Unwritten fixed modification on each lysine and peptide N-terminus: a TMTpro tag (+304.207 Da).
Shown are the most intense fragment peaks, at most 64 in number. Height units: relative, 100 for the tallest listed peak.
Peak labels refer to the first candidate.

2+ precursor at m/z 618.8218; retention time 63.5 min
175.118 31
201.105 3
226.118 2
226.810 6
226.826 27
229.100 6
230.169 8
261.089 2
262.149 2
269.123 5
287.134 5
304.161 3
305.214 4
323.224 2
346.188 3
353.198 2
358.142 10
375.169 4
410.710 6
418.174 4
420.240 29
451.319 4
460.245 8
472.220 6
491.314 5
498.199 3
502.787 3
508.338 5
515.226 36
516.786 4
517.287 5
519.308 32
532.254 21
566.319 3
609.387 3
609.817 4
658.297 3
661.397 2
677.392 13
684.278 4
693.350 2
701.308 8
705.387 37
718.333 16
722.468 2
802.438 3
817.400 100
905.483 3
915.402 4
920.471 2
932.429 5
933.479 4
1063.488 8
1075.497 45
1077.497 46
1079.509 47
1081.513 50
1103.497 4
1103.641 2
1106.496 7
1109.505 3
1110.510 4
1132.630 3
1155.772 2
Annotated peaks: 175.118 (y1 +R) | 304.161 (y2 +E) | 532.254 (y4 +PM) | 718.333 (y5 +W) | 817.400 (y6 +V) | 420.240 (b1 +D) | 519.308 (b2 +V) | 705.387 (b3 +W) | 802.438 (b4 +P) | 933.479 (b5 +M) | 287.134 (y2-NH3) | 418.174 (y3-NH3) | 515.226 (y4-NH3) | 701.308 (y5-NH3) | 491.314 (a2) | 677.392 (a3) | 905.483 (a5) | 609.817 (parent-H2O++) | 201.105 (int. PM-CO) | 229.100 (int. PM) | 261.089 (int. ME) | 358.142 (int. PME) | 305.214 (tag ion)
Putative IDs: {"DVWPMER": "secure"}
Theoretical neutral mass: 1235.6293 Da; Mass error: -0.2 ppm; Cleavages seen: 6 of 6; Protein: HIT family hydrolase (B9G79_13285, A0A1Z3NAI0); Protein's organism: Bdellovibrio bacteriovorus; Observed mass: 1235.629 Da

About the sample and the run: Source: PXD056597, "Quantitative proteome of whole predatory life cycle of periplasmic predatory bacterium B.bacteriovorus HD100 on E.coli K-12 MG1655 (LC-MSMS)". Sample from Bdellovibrio bacteriovorus HD100. Experimental condition: strain: HD100 and K-12 MG1655; material: cell pellet; genotype: wild type; medium: Ca/HEPES buffer. The enzyme used for digestion was trypsin. Measurements were performed with Orbitrap Fusion Lumos as the instrument.